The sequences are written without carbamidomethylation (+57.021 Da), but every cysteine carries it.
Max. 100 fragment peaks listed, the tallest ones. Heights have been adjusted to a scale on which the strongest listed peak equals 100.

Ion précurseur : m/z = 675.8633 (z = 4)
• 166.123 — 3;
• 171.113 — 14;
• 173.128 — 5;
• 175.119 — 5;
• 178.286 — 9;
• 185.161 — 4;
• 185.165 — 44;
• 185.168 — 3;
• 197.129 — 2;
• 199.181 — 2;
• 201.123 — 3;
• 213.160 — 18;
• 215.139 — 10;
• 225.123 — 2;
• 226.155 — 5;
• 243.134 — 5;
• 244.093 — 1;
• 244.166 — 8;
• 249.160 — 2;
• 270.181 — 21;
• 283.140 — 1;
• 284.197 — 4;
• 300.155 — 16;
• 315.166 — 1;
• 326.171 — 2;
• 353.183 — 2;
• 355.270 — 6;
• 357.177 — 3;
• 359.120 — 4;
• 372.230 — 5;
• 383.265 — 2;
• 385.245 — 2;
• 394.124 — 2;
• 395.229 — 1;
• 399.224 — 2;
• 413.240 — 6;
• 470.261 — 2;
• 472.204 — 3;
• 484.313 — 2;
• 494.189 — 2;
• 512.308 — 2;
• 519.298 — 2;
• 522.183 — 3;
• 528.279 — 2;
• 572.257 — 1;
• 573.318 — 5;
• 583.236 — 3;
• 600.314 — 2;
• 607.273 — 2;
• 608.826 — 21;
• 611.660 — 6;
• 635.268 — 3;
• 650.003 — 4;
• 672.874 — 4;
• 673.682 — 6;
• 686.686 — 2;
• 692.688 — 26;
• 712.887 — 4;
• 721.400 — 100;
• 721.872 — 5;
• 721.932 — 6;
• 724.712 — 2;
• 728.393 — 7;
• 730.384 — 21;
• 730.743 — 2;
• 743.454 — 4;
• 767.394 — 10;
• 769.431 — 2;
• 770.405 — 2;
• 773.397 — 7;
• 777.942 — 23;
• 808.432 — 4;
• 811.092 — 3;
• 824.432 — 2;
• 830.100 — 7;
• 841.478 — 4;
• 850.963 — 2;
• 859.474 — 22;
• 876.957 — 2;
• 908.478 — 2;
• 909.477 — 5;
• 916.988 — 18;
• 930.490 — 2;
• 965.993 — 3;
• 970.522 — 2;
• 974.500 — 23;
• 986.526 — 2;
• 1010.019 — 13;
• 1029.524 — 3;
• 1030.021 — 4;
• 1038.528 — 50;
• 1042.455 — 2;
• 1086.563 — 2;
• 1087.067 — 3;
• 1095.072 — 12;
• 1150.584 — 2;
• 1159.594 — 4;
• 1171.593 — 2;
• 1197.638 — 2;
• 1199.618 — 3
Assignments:
mz,ion
721.400,y12²⁺
1038.528,y18²⁺
185.165,a2
692.688,y18³⁺
777.942,y13²⁺
974.500,y16²⁺
859.474,y14²⁺
730.384,y19³⁺
608.826,y10²⁺
270.181,b3
213.160,b2
916.988,y15²⁺
300.155,int GLE
171.113,int LG
1010.019,y17²⁺
1095.072,y19²⁺
215.139,int LE-CO
830.100,y22³⁺
773.397,y20³⁺
673.682,y17³⁺
355.270,a4
611.660,y15³⁺
413.240,int LGLE
243.134,int LE
226.155,int PK
175.119,y1
573.318,y14³⁺
372.230,y6²⁺
284.197,int LGL
1159.594,y20²⁺
712.887,y12-NH3²⁺
650.003,y16³⁺
359.120,int GADD
743.454,y6
1030.021,y18-NH3²⁺
672.874,y11²⁺
811.092,y21³⁺
965.993,y16-NH3²⁺
1199.618,y10-NH3
357.177,int LGAD
1087.067,y19-NH3²⁺ 13C
1029.524,y18-H2O²⁺
484.313,a5
225.123,int LE-H2O
394.124,int DDY
600.314,y10-NH3²⁺
383.265,b4
512.308,b5
850.963,y14-NH3²⁺
1086.563,y19-NH3²⁺
908.478,y15-NH3²⁺
1150.584,y20-H2O²⁺
769.431,y13-NH3²⁺
244.093,int GAD
Best match: VLGLELGADDYLPKPFNDRELVAR (prob. 0.99)
Molecular formula: C122H194N32O37 | Calculated monoisotopic mass: 2699.4283 Da | Error: -1.5 ppm | Matched intensity: 81% | Bonds covered: 15 of 23 | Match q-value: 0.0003 | Protein: Transcriptional regulatory protein CpxR (cpxR, P0AE89) | Protein positions: 87-110 | Taxon: Escherichia coli | Measured neutral mass: 2699.424 Da

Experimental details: Sample source (organism): Escherichia coli. The study develops and validates false-discovery-rate estimation for protein-protein interactions identified by crosslinking mass spectrometry in E. coli. In this dataset, complexes affinity-purified from E. coli K12 strains with endogenously SPA-tagged RpoB, NusG or YacL were crosslinked with the photoactivatable crosslinker sulfo-SDA. Crosslinked peptides were separated by size exclusion and acquired per fraction in duplicate injections to map the binding site of YacL on RNA polymerase. Sample details: run type: fraction series; strain: K12; material: affinity pull-down eluate from cell lysate; genotype: SPA-tagged nusG; treatment: anti-FLAG pull-down, bait NusG; extract: sulfo-SDA crosslinked tryptic peptides, peptide size exclusion fraction; fraction: SEC fraction 07. Proteolytic enzyme: trypsin. The experiment used Orbitrap Fusion Lumos as its mass spectrometer.